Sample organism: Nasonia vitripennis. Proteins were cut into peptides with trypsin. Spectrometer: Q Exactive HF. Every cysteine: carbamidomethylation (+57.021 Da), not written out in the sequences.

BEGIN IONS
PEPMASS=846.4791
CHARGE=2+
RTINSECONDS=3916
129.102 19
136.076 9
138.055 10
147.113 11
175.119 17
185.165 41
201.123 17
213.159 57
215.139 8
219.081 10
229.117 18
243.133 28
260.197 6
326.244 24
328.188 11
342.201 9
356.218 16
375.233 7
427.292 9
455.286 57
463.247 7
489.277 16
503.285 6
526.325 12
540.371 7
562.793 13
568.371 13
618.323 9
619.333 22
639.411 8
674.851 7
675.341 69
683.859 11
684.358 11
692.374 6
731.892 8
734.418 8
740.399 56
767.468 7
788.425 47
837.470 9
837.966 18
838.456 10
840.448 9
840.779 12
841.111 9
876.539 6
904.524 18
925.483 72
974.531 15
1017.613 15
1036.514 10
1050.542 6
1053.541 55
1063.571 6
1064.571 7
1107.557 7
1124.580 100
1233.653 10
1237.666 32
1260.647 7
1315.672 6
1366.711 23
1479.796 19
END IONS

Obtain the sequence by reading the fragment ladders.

Precursor record: m/z 846.4791 | charge 2+ | neutral mass 1690.944 Da.

The y series is read from the C-terminus and starts from water plus a proton (19.018):
y1 175.119: +156.101 = R
y3 375.233: +200.114 = a gap that may be L/I + S, or T + V (this step gives no order)
y4 489.277: +114.044 = N
y5 618.323: +129.046 = E
y6 675.341: +57.018 = G
y7 788.425: +113.084 = L/I
y8 925.483: +137.058 = H
y9 1053.541: +128.058 = Q
y10 1124.580: +71.039 = A
y11 1237.666: +113.086 = L/I
y12 1366.711: +129.045 = E
y13 1479.796: +113.085 = L/I
Taking the last y ion from MH+ leaves 212.15 = a gap that may be L/I + V (this step gives no order)

b ladder, starting at 1.007 for a proton, read from the N-terminus:
b2 213.159: +212.152 = a gap that may be L/I + V (this step gives no order)
b3 326.244: +113.085 = L/I
b4 455.286: +129.042 = E
b5 568.371: +113.085 = L/I
b6 639.411: +71.040 = A
b7 767.468: +128.057 = Q
b8 904.524: +137.056 = H
b9 1017.613: +113.089 = L/I

Together the steps give [212.152]LELAQHLGEN[200.114]R, with each open stretch written as its mass. I and L are not distinguished.

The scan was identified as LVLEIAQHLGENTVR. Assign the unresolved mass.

212.152: LV, 212.152 by calculation
200.114: TV, 200.116 by calculation
Whole peptide: calculated 1690.937 Da, measured 1690.944.

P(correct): 0.99
Fragment assignments: 175.119 y1; 375.233 y3; 489.277 y4; 618.323 y5; 675.341 y6; 788.425 y7; 925.483 y8; 463.247 y8 2+; 1053.541 y9; 1124.580 y10; 562.793 y10 2+; 1237.666 y11; 619.333 y11 2+; 1366.711 y12; 683.859 y12 2+; 1479.796 y13; 740.399 y13 2+; 213.159 b2; 326.244 b3; 455.286 b4; 568.371 b5; 639.411 b6; 767.468 b7; 904.524 b8; 1017.613 b9; 1036.514 y9-NH3; 1107.557 y10-NH3; 674.851 y12-H2O 2+; 731.892 y13-NH3 2+; 185.165 a2; 427.292 a4; 540.371 a5; 837.470 prec-H2O 2+; 837.966 prec-NH3 2+; 201.123 internal TV; 215.139 internal LE-CO; 243.133 internal LE; 342.201 internal VLE; 356.218 internal LEI; 684.358 y12 2+ iso1